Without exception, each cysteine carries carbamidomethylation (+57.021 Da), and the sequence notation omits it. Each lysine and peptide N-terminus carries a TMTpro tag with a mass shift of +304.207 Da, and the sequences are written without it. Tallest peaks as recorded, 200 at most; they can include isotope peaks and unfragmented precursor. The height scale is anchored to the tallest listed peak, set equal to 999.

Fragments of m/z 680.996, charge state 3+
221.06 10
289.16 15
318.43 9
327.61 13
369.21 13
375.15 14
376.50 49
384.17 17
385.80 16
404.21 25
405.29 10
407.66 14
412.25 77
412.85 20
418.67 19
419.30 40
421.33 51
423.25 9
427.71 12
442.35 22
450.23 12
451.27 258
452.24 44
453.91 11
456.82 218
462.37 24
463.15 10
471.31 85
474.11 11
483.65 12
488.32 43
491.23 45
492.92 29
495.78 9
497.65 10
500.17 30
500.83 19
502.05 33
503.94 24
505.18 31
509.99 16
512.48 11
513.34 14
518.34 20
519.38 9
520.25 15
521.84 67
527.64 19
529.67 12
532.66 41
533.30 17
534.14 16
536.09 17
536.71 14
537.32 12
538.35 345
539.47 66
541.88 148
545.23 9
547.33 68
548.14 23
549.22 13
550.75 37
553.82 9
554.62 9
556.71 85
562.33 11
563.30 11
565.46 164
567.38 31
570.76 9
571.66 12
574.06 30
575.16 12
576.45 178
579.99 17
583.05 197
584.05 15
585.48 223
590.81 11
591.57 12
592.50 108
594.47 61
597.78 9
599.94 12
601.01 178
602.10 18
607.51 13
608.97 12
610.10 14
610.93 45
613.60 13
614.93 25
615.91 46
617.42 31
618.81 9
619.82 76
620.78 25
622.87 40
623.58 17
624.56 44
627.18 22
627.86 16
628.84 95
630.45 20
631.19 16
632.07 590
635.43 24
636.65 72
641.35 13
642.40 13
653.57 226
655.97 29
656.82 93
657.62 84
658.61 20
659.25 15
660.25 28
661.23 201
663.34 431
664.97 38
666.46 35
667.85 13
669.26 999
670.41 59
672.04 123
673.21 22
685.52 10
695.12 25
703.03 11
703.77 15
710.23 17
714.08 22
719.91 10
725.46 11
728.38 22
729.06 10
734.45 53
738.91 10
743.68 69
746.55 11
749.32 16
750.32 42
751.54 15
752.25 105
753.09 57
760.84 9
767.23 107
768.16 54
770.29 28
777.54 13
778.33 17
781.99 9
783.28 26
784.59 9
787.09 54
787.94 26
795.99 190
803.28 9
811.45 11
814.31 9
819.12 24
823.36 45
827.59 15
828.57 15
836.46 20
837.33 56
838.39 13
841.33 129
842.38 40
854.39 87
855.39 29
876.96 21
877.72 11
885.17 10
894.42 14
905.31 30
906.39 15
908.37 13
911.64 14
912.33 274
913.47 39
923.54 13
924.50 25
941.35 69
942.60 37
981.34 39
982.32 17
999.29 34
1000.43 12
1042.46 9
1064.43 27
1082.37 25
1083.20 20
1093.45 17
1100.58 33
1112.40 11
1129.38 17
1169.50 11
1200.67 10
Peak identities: 451.27 [y1]; 538.35 [y2]; 767.23 [y4]; 854.39 [y5]; 941.35 [y6]; 471.31 [y6²⁺]; 521.84 [y7²⁺]; 565.46 [y8²⁺]; 601.01 [y9²⁺]; 728.38 [y12²⁺]; 419.30 [b1]; 770.29 [b4]; 841.33 [b5]; 912.33 [b6]; 456.82 [b6²⁺]; 795.99 [b13²⁺]; 750.32 [y4-NH3]; 488.32 [b2-H3PO4]; 823.36 [b5-H2O]; 541.88 [b8-H2O²⁺]; 628.84 [b10-H2O²⁺]; 556.71 [y8-NH3²⁺ or y8-H2O²⁺]; 752.25 [b4-H2O or b12²⁺]; 452.24 [y1 M+1]; 539.47 [y2 M+1]; 768.16 [y4 M+1]; 842.38 [b5 M+1]; 855.39 [y5 M+1]; 913.47 [b6 M+1]
Possible peptides: {"NS(+79.97)PSAASTSSNDSK": "98%"}
Modifications: phosphorylation on S2 | Intensity explained: 31%

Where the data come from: Taxon: Mus musculus. The sample: strain: Collaborative Cross strains (mixed in multiplex); material: kidney; treatment: fasted 6 hours; extract: Fe-NTA phosphopeptide enrichment; multiplexed samples: male and female mice of 58 Collaborative Cross strains plus pooled reference. The digestion used Lys-C. Dissociation method: CID. Fragment tolerance: 0.5 m/z.